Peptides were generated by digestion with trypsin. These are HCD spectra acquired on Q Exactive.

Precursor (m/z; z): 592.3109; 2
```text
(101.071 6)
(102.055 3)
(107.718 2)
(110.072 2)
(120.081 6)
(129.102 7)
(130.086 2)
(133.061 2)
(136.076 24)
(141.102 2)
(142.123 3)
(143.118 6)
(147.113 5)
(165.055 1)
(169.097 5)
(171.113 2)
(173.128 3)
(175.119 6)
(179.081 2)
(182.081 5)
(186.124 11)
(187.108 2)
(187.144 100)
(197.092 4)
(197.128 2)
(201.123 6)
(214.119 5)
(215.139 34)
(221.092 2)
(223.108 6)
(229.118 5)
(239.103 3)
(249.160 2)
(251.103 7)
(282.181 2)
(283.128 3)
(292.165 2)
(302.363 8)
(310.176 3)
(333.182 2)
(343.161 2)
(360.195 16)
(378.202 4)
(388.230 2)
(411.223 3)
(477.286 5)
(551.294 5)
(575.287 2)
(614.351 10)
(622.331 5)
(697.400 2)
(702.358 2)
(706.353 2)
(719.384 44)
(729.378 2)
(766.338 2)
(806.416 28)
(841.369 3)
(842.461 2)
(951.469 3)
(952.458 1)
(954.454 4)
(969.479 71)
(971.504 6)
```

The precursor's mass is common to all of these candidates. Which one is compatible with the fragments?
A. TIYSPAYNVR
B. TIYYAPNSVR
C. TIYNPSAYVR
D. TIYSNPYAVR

Answer: A
Compare the matched b and y ions: 10 for A, 5 for B, 5 for C and 7 for D.

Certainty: very high, 99%
Fragment assignments: 175.119 (y1+ +R); 388.230 (y3+ +NV); 551.294 (y4+ +Y); 622.331 (y5+ +A); 719.384 (y6+ +P); 360.195 (y6++); 806.416 (y7+ +S); 969.479 (y8+ +Y); 215.139 (b2+ +TI); 378.202 (b3+ +Y); 702.358 (y6-NH3+); 951.469 (y8-H2O+); 952.458 (y8-NH3+); 197.128 (b2-H2O+); 187.144 (a2+); 141.102 (internal PA-CO); 169.097 (internal PA); 186.124 (internal NV-CO); 214.119 (internal NV); 223.108 (internal YS-CO); 251.103 (internal YS); 136.076 (Y immonium)